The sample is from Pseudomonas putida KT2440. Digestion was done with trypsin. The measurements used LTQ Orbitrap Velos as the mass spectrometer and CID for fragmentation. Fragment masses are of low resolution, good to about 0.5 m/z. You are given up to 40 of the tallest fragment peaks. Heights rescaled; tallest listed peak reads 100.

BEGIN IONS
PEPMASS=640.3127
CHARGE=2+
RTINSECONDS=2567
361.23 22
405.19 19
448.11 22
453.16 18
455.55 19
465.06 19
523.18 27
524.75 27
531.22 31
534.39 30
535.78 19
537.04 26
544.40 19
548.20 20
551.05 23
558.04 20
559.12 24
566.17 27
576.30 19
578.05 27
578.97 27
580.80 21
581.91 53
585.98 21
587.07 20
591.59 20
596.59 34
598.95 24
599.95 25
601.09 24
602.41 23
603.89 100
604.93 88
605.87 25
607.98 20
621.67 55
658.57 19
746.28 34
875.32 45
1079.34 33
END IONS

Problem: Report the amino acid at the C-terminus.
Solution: R = arginine.

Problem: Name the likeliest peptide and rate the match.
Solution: VTGFELGQSADR (0.99)

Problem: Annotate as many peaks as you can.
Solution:
* 361.23 = y3
* 405.19 = b4
* 448.11 = y4
* 534.39 = b5
* 559.12 = y5-NH3
* 576.30 = y5
* 746.28 = y7
* 875.32 = y8
* 1079.34 = y10

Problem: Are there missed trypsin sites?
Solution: No.